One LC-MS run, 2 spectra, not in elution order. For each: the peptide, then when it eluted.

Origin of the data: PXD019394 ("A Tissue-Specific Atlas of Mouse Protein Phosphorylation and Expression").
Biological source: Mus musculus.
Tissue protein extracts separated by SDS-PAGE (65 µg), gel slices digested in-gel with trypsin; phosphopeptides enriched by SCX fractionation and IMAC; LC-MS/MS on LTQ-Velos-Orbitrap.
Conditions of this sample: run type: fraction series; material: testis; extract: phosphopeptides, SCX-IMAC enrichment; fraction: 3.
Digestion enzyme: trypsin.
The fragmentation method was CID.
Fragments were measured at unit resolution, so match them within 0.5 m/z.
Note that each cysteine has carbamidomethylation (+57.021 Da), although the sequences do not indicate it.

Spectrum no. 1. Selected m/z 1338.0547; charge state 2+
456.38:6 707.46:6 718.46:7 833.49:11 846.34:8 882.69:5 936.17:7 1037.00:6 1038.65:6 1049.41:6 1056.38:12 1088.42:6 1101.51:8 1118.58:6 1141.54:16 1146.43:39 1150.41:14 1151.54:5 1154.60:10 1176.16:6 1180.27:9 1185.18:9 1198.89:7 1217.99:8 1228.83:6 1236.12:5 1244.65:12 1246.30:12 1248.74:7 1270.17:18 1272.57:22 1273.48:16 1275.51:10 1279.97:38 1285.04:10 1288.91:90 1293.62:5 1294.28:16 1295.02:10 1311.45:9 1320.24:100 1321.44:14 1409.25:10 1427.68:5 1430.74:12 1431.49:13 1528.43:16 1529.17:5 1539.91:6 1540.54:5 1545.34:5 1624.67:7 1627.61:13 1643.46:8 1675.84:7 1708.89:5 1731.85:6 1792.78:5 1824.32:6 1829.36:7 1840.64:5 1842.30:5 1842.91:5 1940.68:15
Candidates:
* YVLLNDQADDTGGS[Phospho]PSENRGAESEA, 0.98
Ions assigned:
mz,ion
718.46,b6
833.49,y8
846.34,b7
1049.41,y10
1101.51,y22-H3PO4(2+)
1141.54,y22-H2O(2+)
1146.43,y11
1150.41,y22(2+)
1180.27,b23-H3PO4(2+)
1244.65,b24-H3PO4(2+)
1248.74,b11
1272.57,y13-H3PO4
1273.48,y13-H3PO4 isotope
1288.91,p-H3PO4(2+)
1293.62,b24(2+)
1427.68,y14
1430.74,y15-H3PO4
1431.49,b14-H3PO4
1528.43,y15
1643.46,y16
1731.85,y18-H3PO4
1842.91,b17
1940.68,y19-NH3
Recorded at 41.8 min

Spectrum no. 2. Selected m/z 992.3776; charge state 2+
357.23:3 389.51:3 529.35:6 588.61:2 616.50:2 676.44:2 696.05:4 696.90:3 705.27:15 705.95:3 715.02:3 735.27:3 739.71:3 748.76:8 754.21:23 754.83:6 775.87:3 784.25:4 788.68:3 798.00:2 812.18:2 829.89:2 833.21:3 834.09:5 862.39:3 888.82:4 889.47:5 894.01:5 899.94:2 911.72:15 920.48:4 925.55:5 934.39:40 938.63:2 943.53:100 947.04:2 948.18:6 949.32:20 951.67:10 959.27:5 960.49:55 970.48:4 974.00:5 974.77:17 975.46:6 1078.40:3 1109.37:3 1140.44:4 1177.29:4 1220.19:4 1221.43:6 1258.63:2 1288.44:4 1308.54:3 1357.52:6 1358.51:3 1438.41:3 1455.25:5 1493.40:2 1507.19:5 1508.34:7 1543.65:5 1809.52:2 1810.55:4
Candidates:
* [Acetyl]-M[Oxidation]EASPGDEFEHS[Phospho]PQER, 0.99
Ions assigned:
mz,ion
696.05,y5
705.27,y12-H3PO4(2+)
735.27,y6-H3PO4
748.76,y13-H3PO4(2+)
754.21,y12(2+)
784.25,y14-H3PO4(2+)
833.21,y6
943.53,p-H3PO4(2+)
1109.37,y8
1140.44,y9-H3PO4
1220.19,y9-H2O
1221.43,y9-NH3
1288.44,b11
1357.52,b12-H3PO4
1358.51,b12-H3PO4 isotope
1455.25,b12
1809.52,b15
Recorded at 35.5 min